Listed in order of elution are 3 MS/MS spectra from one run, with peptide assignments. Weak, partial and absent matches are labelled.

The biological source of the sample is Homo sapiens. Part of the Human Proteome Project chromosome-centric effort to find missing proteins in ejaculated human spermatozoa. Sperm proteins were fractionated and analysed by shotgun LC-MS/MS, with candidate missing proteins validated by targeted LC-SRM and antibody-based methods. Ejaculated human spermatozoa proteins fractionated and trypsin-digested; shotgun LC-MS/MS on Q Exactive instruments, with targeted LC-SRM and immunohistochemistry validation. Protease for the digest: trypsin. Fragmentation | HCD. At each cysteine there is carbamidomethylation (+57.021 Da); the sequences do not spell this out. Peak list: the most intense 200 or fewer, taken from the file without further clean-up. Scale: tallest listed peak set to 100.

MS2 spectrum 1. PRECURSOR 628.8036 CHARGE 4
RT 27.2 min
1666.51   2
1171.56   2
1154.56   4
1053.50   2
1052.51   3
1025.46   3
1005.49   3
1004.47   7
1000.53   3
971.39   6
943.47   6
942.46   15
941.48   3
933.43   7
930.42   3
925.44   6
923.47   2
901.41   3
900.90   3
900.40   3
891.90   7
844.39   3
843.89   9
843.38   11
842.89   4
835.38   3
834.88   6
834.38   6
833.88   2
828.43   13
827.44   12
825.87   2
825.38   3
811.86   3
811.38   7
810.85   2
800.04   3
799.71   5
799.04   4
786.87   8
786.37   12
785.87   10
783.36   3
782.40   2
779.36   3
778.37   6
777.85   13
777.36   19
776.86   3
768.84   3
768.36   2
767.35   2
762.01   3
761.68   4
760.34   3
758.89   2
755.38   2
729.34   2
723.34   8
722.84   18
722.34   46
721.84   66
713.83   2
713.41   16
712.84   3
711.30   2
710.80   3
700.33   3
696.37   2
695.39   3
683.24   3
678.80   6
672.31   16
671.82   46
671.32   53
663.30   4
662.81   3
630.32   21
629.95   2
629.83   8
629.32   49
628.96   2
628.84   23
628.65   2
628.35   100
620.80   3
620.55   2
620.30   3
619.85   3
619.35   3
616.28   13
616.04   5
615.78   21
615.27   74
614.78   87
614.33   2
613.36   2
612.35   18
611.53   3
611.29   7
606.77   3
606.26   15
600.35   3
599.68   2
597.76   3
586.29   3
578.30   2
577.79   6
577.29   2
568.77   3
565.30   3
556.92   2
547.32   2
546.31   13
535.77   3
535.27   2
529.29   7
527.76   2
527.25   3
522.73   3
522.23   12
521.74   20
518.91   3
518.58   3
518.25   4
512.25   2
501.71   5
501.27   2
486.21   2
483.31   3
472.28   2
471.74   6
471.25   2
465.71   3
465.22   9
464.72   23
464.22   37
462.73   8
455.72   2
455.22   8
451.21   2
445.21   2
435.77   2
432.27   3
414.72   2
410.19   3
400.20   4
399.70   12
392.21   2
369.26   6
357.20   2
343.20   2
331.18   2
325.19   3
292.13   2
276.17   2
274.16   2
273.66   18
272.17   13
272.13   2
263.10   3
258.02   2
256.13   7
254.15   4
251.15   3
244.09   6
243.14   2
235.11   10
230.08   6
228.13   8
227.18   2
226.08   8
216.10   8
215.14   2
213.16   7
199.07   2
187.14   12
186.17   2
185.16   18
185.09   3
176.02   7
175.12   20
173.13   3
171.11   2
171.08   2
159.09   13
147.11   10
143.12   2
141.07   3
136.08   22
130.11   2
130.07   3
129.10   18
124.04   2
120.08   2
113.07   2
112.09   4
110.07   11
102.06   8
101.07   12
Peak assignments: {"175.12": "y1", "276.17": "y2", "432.27": "y3", "546.31": "y4", "273.66": "y4²⁺", "331.18": "y5²⁺", "399.70": "y6²⁺", "464.22": "y7²⁺", "521.74": "y8²⁺", "614.78": "y9²⁺", "410.19": "y9³⁺", "671.32": "y10²⁺", "721.84": "y11²⁺", "785.87": "y12²⁺", "843.38": "y13²⁺", "900.40": "y14²⁺", "767.35": "y18³⁺", "213.16": "b2", "369.26": "b3", "612.35": "b5", "357.20": "b6²⁺", "827.44": "b7", "942.46": "b8", "471.74": "b8²⁺", "535.77": "b9²⁺", "1171.56": "b10", "586.29": "b10²⁺", "529.29": "y4-NH3", "455.22": "y7-H2O²⁺", "606.26": "y9-NH3²⁺", "662.81": "y10-NH3²⁺", "712.84": "y11-H2O²⁺", "776.86": "y12-H2O²⁺", "777.36": "y12-NH3²⁺", "834.38": "y13-H2O²⁺", "891.90": "y14-NH3²⁺", "695.39": "b6-H2O", "696.37": "b6-NH3", "925.44": "b8-NH3", "462.73": "b8-H2O²⁺", "1052.51": "b9-H2O", "527.25": "b9-NH3²⁺", "577.29": "b10-H2O²⁺", "185.16": "a2", "187.14": "internal TI-CO", "215.14": "internal TI", "216.10": "internal TN", "226.08": "internal NE-H2O", "230.08": "internal NN[Deamidated]", "244.09": "internal NE", "325.19": "internal QTI-H2O", "343.20": "internal QTI", "101.07": "Imm-Q", "102.06": "Imm-E", "110.07": "Imm-H", "112.09": "Imm-R-NH3", "159.09": "Imm-W", "186.17": "a2 13C", "400.20": "y6²⁺ 13C", "455.72": "y7-H2O²⁺ 13C", "464.72": "y7²⁺ 13C", "465.22": "y7²⁺ 13C2", "547.32": "y4 13C", "613.36": "b5 13C", "615.27": "y9²⁺ 13C", "615.78": "y9²⁺ 13C2", "616.28": "y9²⁺ 13C3", "663.30": "y10-NH3²⁺ 13C", "671.82": "y10²⁺ 13C", "672.31": "y10²⁺ 13C2", "722.34": "y11²⁺ 13C", "722.84": "y11²⁺ 13C2", "723.34": "y11²⁺ 13C3", "777.85": "y12-NH3²⁺ 13C", "786.37": "y12²⁺ 13C", "786.87": "y12²⁺ 13C2", "834.88": "y13-H2O²⁺ 13C", "835.38": "y13-H2O²⁺ 13C2", "843.89": "y13²⁺ 13C", "844.39": "y13²⁺ 13C2", "900.90": "y14²⁺ 13C", "901.41": "y14²⁺ 13C2", "943.47": "b8 13C"}
Candidate sequences: {"VLRNETNN[Deamidated]QTIWDEHDNRTR": "about even", "VLRNETN[Deamidated]NQTIWDEHDNRTR": "about even"}
The peaks do not settle the modification site.

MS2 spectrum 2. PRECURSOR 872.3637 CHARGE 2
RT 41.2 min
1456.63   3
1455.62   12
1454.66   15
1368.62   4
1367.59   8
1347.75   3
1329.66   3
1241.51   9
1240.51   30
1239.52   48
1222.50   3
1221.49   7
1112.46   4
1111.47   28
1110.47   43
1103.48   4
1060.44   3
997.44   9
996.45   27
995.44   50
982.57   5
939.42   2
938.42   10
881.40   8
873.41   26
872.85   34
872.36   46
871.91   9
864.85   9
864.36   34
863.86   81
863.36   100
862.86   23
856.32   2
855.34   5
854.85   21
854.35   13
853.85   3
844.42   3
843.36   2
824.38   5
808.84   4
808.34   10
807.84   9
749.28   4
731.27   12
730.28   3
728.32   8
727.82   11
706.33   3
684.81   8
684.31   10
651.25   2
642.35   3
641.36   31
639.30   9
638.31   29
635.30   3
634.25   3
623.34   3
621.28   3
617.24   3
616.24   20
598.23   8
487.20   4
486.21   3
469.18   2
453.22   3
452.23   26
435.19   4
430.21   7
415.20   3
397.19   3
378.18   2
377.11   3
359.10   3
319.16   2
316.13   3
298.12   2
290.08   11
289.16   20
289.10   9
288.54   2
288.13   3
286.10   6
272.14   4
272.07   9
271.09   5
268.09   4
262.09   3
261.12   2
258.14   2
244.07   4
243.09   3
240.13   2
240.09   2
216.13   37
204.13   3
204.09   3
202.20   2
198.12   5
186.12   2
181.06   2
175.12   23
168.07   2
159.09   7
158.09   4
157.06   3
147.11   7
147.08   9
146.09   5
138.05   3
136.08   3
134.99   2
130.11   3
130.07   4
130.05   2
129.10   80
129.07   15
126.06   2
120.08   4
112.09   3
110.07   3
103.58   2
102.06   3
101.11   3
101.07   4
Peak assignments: {"175.12": "y1", "289.16": "y2", "452.23": "y3", "638.31": "y4", "824.38": "y5", "881.40": "y6", "938.42": "y7", "995.44": "y8", "1110.47": "y9", "1239.52": "y10", "1367.59": "y11", "684.31": "y11²⁺", "1454.66": "y12", "727.82": "y12²⁺", "807.84": "y13²⁺", "290.08": "b2", "377.11": "b3", "634.25": "b5", "749.28": "b6", "158.09": "y1-NH3", "272.14": "y2-NH3", "435.19": "y3-NH3", "621.28": "y4-NH3", "272.07": "b2-H2O", "359.10": "b3-H2O", "487.20": "b4-H2O", "616.24": "b5-H2O", "731.27": "b6-H2O", "102.06": "a1", "262.09": "a2", "863.36": "p-H2O²⁺", "872.36": "p²⁺", "198.12": "internal SK-H2O", "216.13": "internal SK", "240.13": "internal KE-H2O", "258.14": "internal KE", "101.11": "Imm-K", "112.09": "Imm-R-NH3", "136.08": "Imm-Y", "159.09": "Imm-W", "617.24": "b5-H2O 13C", "639.30": "y4 13C", "684.81": "y11²⁺ 13C", "728.32": "y12²⁺ 13C", "808.34": "y13²⁺ 13C", "808.84": "y13²⁺ 13C2", "863.86": "p-H2O²⁺ 13C", "864.36": "p-H2O²⁺ 13C2", "864.85": "p-H2O²⁺ 13C3", "872.85": "p²⁺ 13C", "939.42": "y7 13C", "996.45": "y8 13C", "1111.47": "y9 13C", "1240.51": "y10 13C", "1241.51": "y10 13C2"}
Candidate sequences: {"Q[Deamidated]CSKEDGGGWWYNR": "almost certain"}

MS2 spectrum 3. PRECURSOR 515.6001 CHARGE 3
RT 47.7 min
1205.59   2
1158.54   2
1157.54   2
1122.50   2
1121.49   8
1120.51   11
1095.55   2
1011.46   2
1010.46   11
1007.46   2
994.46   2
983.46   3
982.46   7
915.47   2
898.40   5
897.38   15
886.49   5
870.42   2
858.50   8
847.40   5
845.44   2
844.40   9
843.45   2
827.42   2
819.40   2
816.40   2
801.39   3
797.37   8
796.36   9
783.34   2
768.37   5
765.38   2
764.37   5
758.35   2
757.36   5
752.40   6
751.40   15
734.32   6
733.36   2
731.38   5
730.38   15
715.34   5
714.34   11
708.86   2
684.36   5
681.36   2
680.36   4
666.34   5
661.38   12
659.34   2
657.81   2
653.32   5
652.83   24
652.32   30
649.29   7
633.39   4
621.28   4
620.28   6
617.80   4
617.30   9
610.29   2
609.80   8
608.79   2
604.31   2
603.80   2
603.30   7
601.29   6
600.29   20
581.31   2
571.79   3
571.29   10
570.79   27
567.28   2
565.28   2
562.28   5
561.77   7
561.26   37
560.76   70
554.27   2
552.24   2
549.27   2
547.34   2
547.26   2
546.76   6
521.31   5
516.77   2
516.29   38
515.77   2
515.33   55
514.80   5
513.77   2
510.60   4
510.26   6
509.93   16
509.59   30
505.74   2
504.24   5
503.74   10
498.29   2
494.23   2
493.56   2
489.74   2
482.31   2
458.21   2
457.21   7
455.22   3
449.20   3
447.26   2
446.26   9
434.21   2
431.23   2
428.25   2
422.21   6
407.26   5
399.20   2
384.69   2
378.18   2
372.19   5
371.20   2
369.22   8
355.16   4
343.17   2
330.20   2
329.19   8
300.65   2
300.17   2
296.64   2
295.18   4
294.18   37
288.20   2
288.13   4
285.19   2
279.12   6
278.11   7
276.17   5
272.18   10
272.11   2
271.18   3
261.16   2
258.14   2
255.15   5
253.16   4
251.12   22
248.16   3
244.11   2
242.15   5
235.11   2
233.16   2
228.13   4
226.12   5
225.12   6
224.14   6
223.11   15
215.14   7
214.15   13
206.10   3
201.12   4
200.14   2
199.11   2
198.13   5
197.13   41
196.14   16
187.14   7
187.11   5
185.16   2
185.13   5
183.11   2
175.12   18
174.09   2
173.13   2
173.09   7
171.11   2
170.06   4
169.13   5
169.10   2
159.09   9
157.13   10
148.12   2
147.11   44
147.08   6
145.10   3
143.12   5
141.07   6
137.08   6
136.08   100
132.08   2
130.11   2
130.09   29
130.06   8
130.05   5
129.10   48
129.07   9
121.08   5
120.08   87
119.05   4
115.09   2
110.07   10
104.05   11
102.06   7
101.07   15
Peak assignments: {"147.11": "y1", "294.18": "y2", "407.26": "y3", "521.31": "y4", "261.16": "y4²⁺", "684.36": "y5", "870.42": "y7", "513.77": "y8²⁺", "570.79": "y9²⁺", "652.32": "y10²⁺", "708.86": "y11²⁺", "242.15": "b2", "129.10": "y1-H2O", "130.09": "y1-NH3", "276.17": "y2-H2O", "562.28": "y9-NH3²⁺", "224.14": "b2-H2O", "225.12": "b2-NH3", "844.40": "b7-NH3", "422.21": "b7-H2O²⁺", "1007.46": "b8-NH3", "503.74": "b8-H2O²⁺", "1120.51": "b9-H2O", "1121.49": "b9-NH3", "560.76": "b9-H2O²⁺", "617.30": "b10-H2O²⁺", "101.07": "a1", "214.15": "a2", "509.59": "p-H2O³⁺", "200.14": "internal NI-CO", "228.13": "internal NI", "278.11": "internal YN", "343.17": "internal RGE", "434.21": "internal YNR", "457.21": "internal NRGE", "102.06": "Imm-E", "120.08": "Imm-F", "136.08": "Imm-Y", "121.08": "Imm-F 13C", "137.08": "Imm-Y 13C", "148.12": "y1 13C", "295.18": "y2 13C", "504.24": "b8-H2O²⁺ 13C", "509.93": "p-H2O³⁺ 13C", "510.26": "p-H2O³⁺ 13C2", "510.60": "p-H2O³⁺ 13C3", "561.26": "b9-H2O²⁺ 13C", "561.77": "b9-H2O²⁺ 13C2", "571.29": "y9²⁺ 13C", "571.79": "y9²⁺ 13C2", "617.80": "b10-H2O²⁺ 13C", "652.83": "y10²⁺ 13C", "1122.50": "b9-NH3 13C"}
Candidate sequences: {"QLYNRGEYNIFK": "almost certain"}